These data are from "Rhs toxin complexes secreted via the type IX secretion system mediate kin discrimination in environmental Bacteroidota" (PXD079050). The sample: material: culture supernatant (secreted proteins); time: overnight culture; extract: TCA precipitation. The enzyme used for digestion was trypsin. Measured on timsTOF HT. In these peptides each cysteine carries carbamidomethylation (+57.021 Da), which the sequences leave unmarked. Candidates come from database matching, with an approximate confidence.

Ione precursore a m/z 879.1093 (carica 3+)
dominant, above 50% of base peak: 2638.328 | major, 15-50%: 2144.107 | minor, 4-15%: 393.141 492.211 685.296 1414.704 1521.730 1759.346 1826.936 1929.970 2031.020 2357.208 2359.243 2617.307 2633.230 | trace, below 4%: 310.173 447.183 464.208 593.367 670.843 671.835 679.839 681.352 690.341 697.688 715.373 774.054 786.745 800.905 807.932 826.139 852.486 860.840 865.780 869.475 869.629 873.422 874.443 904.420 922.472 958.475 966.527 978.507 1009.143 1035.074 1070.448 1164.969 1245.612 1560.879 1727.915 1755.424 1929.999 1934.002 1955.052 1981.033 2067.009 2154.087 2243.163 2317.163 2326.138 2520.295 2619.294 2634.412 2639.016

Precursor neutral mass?
Neutral mass = 3 × (m/z − 1.00728) = 2634.306 Da.

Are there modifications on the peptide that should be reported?
The answer is no.

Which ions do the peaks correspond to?
310.173 y(2), 393.141 b(3), 492.211 b(4), 593.367 y(5), 679.839 b(12) 2+, 852.486 y(8), 873.422 precursor-NH3 3+, 1414.704 y(12), 1521.730 b(13), 1727.915 y(15), 1929.970 y(17), 2031.020 y(18), 2144.107 y(19), 2243.163 y(20), 2326.138 b(21), 2357.208 y(21), 2520.295 y(22)

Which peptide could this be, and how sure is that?
DYNVLTSDKGKHYFDASTGLLYK - 99%

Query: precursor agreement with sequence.
Calculated m/z: 879.1061; error: +3.6 ppm.

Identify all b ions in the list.
b3, b4, b12, b13 and b21.

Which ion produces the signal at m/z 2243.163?
That's y(20) at m/z 2243.163, in other words the last 20 residues (VLTSDKGKHYFDASTGLLYK), charge 1+.

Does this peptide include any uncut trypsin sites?
2, C-terminal to K9 and K11.